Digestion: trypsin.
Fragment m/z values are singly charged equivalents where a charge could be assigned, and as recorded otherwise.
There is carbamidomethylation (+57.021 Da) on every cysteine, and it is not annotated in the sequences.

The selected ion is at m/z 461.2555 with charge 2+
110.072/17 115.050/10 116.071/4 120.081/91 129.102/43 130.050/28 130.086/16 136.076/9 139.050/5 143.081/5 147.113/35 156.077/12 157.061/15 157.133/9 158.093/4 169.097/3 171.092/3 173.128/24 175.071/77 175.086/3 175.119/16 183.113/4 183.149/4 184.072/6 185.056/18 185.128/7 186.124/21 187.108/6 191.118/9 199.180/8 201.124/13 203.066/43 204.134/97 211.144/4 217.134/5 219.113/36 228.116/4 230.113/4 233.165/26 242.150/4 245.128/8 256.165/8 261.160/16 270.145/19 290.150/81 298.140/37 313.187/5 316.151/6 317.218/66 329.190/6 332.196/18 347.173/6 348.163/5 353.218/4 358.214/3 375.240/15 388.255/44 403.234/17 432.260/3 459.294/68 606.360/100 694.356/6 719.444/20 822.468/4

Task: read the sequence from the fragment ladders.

In neutral form, the 2+ precursor at m/z 461.2555 has a mass of 920.496 Da.

The y series is read from the C-terminus and starts from water plus a proton (19.018):
y1 147.113: +128.095 = K
y2 204.134: +57.021 = G
y3 317.218: +113.084 = L/I
y4 388.255: +71.037 = A
y5 459.294: +71.039 = A
y6 606.360: +147.066 = F
y7 719.444: +113.084 = L/I
Remainder from the last y ion to MH+: 202.06 = perhaps A + M, or D + S (order unknown)

b series (read from the N-terminus; start 1.007, a proton):
b2 203.066: +202.059 = perhaps A + M, or D + S (order unknown)
b3 316.151: +113.085 = L/I

So far the sequence reads [202.059]LFAALGK, with masses in place of the unread parts. L = Leu or Ile.

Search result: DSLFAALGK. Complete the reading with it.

- DS: calculated 202.059, observed 202.059
Its calculated mass is 920.497 Da, and the precursor gives 920.496.

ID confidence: secure
Assigned peaks: 147.113 is y1, 204.134 is y2, 317.218 is y3, 388.255 is y4, 459.294 is y5, 606.360 is y6, 719.444 is y7, 203.066 is b2, 316.151 is b3, 129.102 is y1-18, 130.086 is y1-17, 186.124 is y2-18, 187.108 is y2-17, 185.056 is b2-18, 298.140 is b3-18, 175.071 is a2, 143.081 is internal AA, 157.133 is internal AL-28, 173.128 is internal SL-28, 183.113 is internal SL-18, 185.128 is internal AL, 191.118 is internal FA-28, 201.124 is internal SL, 219.113 is internal FA, 233.165 is internal LF-28, 242.150 is internal ALG, 256.165 is internal AAL, 261.160 is internal LF, 290.150 is internal FAA, 313.187 is internal AALG, 332.196 is internal LFA, 403.234 is internal LFAA, 120.081 is imm F